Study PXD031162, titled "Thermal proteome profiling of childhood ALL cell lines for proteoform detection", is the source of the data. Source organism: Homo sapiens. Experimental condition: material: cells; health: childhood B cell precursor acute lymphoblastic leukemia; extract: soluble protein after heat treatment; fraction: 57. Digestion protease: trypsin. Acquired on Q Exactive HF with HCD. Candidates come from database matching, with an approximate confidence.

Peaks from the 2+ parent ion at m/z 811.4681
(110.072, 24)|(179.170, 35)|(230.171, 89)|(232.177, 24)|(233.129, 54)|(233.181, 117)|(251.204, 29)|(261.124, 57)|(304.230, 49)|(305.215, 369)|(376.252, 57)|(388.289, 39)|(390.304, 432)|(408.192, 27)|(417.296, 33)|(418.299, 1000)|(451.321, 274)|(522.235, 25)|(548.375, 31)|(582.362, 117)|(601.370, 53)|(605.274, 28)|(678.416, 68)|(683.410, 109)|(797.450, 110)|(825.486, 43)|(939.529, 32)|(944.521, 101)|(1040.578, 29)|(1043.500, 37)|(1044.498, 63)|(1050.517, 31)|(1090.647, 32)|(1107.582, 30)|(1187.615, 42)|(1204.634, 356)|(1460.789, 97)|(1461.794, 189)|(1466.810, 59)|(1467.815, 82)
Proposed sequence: (tmtpro)-LPYFNTMK(tmtpro) [high]
Calculated monoisotopic mass: 1620.9195 Da
Mass error: +1.3 ppm
Fragment ions:
(110.072, 24) n/a|(179.170, 35) n/a|(230.171, 89) n/a|(232.177, 24) n/a|(233.129, 54) int(PY-CO)|(233.181, 117) n/a|(251.204, 29) n/a|(261.124, 57) int(PY)|(304.230, 49) n/a|(305.215, 369) intact tag|(376.252, 57) n/a|(388.289, 39) n/a|(390.304, 432) a1|(408.192, 27) int(PYF)|(417.296, 33) n/a|(418.299, 1000) b1|(451.321, 274) y1|(522.235, 25) int(PYFN)|(548.375, 31) n/a|(582.362, 117) y2|(601.370, 53) n/a|(605.274, 28) n/a|(678.416, 68) b3|(683.410, 109) y3|(797.450, 110) y4|(825.486, 43) b4|(939.529, 32) b5|(944.521, 101) y5|(1040.578, 29) b6|(1043.500, 37) n/a|(1044.498, 63) n/a|(1050.517, 31) n/a|(1090.647, 32) n/a|(1107.582, 30) y6|(1187.615, 42) y7-NH3|(1204.634, 356) y7|(1460.789, 97) n/a|(1461.794, 189) n/a|(1466.810, 59) n/a|(1467.815, 82) n/a